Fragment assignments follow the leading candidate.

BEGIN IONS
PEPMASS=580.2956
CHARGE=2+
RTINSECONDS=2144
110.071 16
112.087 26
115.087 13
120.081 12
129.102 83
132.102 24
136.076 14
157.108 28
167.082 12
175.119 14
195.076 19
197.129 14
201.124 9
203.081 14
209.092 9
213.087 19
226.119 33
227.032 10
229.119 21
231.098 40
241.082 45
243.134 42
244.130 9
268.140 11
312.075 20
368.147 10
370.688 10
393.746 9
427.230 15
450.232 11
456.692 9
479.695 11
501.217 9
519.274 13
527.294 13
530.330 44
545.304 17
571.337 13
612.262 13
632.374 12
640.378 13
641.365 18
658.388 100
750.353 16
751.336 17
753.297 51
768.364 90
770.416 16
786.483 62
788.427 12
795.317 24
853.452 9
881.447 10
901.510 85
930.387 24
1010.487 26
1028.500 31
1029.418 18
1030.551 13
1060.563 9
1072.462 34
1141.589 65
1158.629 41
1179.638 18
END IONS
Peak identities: 112.09 = Imm-R-17 | 132.10 = y1 | 231.10 = a2 | 241.08 = b2-18 | 243.13 = y2-18 | 450.23 = b7^2 | 501.22 = b4 | 530.33 = y4 | 612.26 = b5-18 | 641.37 = y5-18 | 770.42 = y6-18 | 788.43 = y6 | 881.45 = b7-18 | 901.51 = y7 | 1010.49 = b8-18 | 1028.50 = b8 | 1030.55 = y8
Interpretation: EEIEELREL [firm, 99%]
PTMs: none
Theoretical neutral mass: 1158.5768 Da
Error: -0.2 ppm
Cleavages seen: 7 of 8
Taxon: Homo sapiens
Order taken from the database: L6-R7

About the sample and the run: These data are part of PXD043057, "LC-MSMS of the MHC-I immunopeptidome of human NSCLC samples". The origin of the sample is Homo sapiens. Sample details: material: lung tumor tissue; clinical group: non-small cell lung carcinoma; extract: MHC class I immunoprecipitation (W6/32), eluted peptides. Protease treatment was omitted before the peptides were measured. What were the spectra measured on? orbitrap.